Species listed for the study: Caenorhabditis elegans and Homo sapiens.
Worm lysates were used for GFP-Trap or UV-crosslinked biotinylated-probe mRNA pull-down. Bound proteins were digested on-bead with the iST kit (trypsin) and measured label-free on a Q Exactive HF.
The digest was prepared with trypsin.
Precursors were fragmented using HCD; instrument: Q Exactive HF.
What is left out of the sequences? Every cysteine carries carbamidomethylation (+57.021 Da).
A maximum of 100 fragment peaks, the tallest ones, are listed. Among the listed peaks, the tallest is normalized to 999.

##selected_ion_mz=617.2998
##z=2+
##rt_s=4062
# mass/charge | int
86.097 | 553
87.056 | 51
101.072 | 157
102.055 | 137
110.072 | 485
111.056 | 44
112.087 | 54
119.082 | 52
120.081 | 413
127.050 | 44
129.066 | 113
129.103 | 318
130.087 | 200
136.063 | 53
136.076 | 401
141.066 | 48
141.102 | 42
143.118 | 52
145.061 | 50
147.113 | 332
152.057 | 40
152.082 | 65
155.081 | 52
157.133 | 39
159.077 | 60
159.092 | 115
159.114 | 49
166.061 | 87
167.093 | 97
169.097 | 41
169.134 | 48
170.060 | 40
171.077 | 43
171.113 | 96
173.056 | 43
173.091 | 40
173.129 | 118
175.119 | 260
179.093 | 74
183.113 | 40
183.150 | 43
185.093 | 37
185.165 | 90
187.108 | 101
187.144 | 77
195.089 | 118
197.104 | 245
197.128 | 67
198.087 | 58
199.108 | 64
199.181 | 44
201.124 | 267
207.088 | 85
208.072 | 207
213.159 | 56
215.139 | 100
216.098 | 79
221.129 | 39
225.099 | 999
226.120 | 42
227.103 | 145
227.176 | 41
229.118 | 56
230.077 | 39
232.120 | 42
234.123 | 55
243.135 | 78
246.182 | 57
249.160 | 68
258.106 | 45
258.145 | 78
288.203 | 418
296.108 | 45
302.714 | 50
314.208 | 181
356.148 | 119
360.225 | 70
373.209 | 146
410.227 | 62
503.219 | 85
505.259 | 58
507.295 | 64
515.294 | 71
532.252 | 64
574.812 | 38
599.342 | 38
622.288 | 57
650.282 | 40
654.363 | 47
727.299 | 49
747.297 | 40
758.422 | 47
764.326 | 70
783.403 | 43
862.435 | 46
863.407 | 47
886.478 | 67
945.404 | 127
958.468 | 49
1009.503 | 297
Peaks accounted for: 87.056 Imm-N, 102.055 Imm-E, 110.072 Imm-H, 120.081 Imm-F, 129.103 y1-H2O, 130.087 y1-NH3, 147.113 y1, 197.104 a2, 207.088 b2-H2O, 225.099 b2, 246.182 y2, 356.148 internal PEE, 360.225 y3, 503.219 internal PEEF, 505.259 y8^2, 507.295 y4, 650.282 internal PEEFF, 654.363 y5, 727.299 b6, 764.326 internal PEEFFN, 783.403 y6, 1009.503 y8
Likeliest peptide: SHPEEFFNVK (0.99)
Molecular formula: C57H80N14O17
Mass error: +2.0 ppm
Stretches of unproven order: S1-H2, P3-E4